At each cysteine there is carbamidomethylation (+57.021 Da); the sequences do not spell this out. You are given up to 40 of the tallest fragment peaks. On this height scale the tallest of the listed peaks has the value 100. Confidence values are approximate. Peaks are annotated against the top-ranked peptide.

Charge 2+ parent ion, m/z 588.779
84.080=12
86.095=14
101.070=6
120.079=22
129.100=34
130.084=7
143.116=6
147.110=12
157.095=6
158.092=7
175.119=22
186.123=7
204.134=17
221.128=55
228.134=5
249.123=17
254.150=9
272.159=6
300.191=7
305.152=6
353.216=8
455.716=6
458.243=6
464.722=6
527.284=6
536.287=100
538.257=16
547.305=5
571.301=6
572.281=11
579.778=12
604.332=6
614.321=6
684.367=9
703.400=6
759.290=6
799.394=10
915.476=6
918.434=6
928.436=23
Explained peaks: 84.080 [immonium K-NH3] | 86.095 [immonium L/I] | 120.079 [immonium F] | 130.084 [y1-NH3+] | 147.110 [y1+] | 186.123 [y2-H2O+] | 204.134 [y2+] | 221.128 [a2+] | 249.123 [b2+] | 254.150 [internal LTG-H2O] | 272.159 [internal LTG] | 455.716 [y8-H2O++] | 464.722 [y8++] | 538.257 [y9++] | 547.305 [y5+] | 579.778 [p-H2O++] | 684.367 [y6+] | 759.290 [b6+] | 799.394 [y7+] | 928.436 [y8+]
Peptide call: TFEDHELTGK
Estimated confidence: almost certain
Mods: none
Formula: C51H77N13O19
Calculated mass: 1175.5459 Da
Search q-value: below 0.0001
Neutral mass: 1175.543 Da
Residues the ladder does not order: L7-T8

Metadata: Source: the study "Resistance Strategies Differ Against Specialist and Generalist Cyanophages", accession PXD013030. Recorded for this sample: organism: Synechococcus; treatment: uninfected. The proteins were cleaved with trypsin. Data were collected with HCD fragmentation on Q Exactive.